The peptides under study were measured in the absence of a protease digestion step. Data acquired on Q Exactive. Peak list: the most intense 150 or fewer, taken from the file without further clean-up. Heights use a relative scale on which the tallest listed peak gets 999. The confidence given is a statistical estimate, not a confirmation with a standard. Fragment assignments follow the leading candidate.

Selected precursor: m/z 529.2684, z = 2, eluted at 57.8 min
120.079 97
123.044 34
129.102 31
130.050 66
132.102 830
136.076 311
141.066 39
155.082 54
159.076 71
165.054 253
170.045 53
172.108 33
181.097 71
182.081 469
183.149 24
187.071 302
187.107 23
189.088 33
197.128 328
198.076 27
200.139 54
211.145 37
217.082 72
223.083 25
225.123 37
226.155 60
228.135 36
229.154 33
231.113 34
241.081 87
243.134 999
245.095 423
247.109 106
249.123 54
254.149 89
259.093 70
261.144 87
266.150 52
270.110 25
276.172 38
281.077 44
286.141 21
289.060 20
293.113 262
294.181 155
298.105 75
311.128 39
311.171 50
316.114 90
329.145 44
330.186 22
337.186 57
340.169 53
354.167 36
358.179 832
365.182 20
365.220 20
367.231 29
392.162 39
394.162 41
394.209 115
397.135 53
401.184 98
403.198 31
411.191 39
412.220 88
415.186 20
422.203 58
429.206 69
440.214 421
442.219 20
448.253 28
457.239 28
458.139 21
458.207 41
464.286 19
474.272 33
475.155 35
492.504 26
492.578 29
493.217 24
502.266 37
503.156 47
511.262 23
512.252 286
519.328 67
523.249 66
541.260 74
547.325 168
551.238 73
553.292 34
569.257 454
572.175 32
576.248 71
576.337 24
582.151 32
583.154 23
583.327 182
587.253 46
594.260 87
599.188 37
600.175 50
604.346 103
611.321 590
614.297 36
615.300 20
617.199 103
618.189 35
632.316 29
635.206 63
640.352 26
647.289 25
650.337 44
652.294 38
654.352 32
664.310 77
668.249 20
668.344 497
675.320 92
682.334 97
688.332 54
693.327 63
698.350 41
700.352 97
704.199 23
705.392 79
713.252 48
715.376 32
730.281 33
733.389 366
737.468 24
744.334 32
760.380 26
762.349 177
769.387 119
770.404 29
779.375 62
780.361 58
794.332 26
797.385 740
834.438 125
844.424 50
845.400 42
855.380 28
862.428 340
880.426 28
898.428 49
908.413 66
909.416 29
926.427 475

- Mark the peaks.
  132.102 -> y1, 155.082 -> int PG, 159.076 -> int GE-CO, 181.097 -> b2-CH4SO, 183.149 -> int PL-CO, 187.071 -> int GE, 211.145 -> int PL, 241.081 -> int EE-H2O, 243.134 -> y2-H2O, 245.095 -> b2, 254.149 -> int PGV, 259.093 -> int EE, 261.144 -> y2, 286.141 -> int VGE, 294.181 -> b3-CH4SO, 298.105 -> int GEE-H2O, 311.171 -> int PGVG, 316.114 -> int GEE, 330.186 -> a3, 340.169 -> b3-H2O, 358.179 -> b3, 365.220 -> int PLPG, 367.231 -> int LPGV, 440.214 -> int PGVGE, 448.253 -> b5-CH4SO, 464.286 -> int PLPGV, 512.252 -> b5, 547.325 -> b6-CH4SO, 569.257 -> int PGVGEE, 583.327 -> a6, 604.346 -> b7-CH4SO, 611.321 -> b6, 640.352 -> a7, 650.337 -> b7-H2O, 668.344 -> b7, 682.334 -> y7-H2O, 700.352 -> y7, 733.389 -> b8-CH4SO, 769.387 -> a8, 779.375 -> b8-H2O, 797.385 -> b8, 862.428 -> b9-CH4SO, 898.428 -> a9, 908.413 -> b9-H2O, 909.416 -> b9-H2O 13C, 926.427 -> b9

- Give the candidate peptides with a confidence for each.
  M[Oxidation]PLPGVGEEL
Reliability: almost certain, 98%

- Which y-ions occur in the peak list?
  y1, y2 and y7.

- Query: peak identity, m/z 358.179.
  m/z 358.179 is b3: the first 3 residues (MPL), charge 1+.

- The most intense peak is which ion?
  The m/z 243.134 peak is y2-H2O, meaning the last 2 residues (EL), charge 1+ after loss of water.